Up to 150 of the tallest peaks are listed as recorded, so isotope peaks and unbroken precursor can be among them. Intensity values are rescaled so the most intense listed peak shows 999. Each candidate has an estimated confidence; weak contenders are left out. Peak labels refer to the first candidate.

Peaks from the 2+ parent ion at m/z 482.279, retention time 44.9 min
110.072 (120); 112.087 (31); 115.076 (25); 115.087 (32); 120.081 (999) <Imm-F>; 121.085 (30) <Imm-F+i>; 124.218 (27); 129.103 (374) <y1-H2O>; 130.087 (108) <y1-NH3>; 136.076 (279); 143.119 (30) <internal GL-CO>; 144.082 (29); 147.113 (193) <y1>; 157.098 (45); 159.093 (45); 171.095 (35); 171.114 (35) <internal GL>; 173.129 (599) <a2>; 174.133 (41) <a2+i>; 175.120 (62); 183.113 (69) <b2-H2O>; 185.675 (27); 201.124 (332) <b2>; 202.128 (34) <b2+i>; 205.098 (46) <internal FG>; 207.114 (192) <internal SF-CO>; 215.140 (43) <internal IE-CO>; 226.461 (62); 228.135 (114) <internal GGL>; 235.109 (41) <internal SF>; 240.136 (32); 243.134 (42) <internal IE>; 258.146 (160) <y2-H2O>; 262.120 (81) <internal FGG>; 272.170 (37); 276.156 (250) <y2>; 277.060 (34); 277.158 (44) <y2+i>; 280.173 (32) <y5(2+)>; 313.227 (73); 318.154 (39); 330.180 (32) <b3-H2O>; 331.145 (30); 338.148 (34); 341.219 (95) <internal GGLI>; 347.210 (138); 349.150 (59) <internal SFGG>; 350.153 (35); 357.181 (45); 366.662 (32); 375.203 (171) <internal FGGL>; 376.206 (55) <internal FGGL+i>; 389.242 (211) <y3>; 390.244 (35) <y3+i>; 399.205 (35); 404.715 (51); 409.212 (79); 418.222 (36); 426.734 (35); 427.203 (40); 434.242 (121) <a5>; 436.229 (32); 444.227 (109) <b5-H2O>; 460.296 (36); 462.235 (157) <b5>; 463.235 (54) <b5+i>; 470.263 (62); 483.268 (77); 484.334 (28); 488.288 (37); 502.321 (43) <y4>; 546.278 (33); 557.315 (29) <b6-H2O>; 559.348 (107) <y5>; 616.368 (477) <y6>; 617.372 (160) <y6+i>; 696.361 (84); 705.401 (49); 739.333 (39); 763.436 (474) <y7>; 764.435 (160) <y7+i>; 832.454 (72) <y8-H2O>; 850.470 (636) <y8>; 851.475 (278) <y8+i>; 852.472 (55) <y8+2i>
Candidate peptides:
* ISFGGLIEK: very high
Modifications: none; Formula: C45H74N10O13; Matched intensity: 78%; Bonds covered: 8 of 8; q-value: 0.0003; Stretches of unproven order: none

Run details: Protein cleavage by trypsin. Fragmentation technique: HCD.